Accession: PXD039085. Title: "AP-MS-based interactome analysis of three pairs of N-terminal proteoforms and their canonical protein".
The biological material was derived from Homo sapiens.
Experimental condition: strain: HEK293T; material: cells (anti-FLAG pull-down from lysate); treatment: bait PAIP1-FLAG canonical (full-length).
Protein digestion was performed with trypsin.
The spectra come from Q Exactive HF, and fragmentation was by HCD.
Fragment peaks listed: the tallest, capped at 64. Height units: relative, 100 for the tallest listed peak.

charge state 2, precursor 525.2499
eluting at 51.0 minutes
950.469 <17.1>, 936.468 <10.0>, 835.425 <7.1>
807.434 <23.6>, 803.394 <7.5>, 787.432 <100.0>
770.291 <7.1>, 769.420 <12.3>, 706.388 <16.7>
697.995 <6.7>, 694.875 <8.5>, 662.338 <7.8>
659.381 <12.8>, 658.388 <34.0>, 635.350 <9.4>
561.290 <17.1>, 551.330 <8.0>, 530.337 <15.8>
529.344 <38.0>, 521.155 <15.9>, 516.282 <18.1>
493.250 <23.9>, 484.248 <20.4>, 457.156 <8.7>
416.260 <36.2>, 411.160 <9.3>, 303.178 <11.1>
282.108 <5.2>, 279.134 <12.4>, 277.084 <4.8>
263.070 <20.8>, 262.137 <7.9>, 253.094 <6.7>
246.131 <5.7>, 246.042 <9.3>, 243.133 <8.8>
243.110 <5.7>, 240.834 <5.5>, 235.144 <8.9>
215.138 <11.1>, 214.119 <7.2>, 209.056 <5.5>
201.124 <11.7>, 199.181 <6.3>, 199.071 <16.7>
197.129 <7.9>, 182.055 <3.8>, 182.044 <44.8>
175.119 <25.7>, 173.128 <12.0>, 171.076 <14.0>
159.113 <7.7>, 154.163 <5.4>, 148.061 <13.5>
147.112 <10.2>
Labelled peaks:
175.119: y_1+ +R
303.178: y_2+ +Q
416.260: y_3+ +I
529.344: y_4+ +I
658.388: y_5+ +E
787.432: y_6+ +E
263.070: b_2+ +DM(+15.99)
521.155: b_4+ +EE
769.420: y_6-H2O+
199.071: b_2-CH4SO+
457.156: b_4-CH4SO+
493.250: p-CH4SO++
Top hit: DM(+15.99)EEIIQR
ID confidence: 99%
Alternatives: none close
Modifications: oxidation on M2; Molecular formula: C42H72N12O17S; Precursor mass error: -0.6 ppm; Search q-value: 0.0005; Neutral mass: 1048.485 Da; Termini: one end was not made by the enzyme; Residues whose order the peaks leave open: D1-M2